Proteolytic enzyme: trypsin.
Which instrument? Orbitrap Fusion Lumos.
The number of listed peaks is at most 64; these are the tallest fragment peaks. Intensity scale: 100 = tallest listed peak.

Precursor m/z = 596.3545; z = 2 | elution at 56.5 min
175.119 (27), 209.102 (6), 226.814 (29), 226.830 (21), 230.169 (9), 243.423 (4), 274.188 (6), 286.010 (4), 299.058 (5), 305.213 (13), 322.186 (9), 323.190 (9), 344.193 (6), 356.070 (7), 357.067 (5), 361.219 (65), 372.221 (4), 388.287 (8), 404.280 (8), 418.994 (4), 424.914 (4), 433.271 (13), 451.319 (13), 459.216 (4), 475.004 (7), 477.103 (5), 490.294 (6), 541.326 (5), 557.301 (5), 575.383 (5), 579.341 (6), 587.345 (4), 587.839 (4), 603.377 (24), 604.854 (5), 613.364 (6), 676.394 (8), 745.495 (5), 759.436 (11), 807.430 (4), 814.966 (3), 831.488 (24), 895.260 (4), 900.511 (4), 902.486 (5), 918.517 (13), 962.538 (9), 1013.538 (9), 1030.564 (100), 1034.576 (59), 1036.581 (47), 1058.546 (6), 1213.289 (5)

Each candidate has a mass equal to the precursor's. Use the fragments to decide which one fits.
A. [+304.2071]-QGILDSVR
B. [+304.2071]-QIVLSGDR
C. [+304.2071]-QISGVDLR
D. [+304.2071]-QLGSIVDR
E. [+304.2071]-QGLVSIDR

Choice A, [+304.2071]-QGILDSVR. The counts of b and y ions that match are 9 for A, 3 for B, 3 for C, 4 for D and 5 for E.

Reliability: probable, 90%
Not ruled out: [+304.2071]-QGIIDSVR, unlikely, 5%
Annotated peaks (top candidate): 175.119 y1+, 274.188 y2+, 305.213 intact tag, 344.193 y3-NH3+, 361.219 y3+, 433.271 b1+, 459.216 y4-NH3+, 490.294 b2+, 575.383 a3+, 587.345 p-H2O++, 587.839 p-NH3++, 603.377 b3+, 759.436 y7+, 831.488 b5+, 900.511 b6-H2O+, 918.517 b6+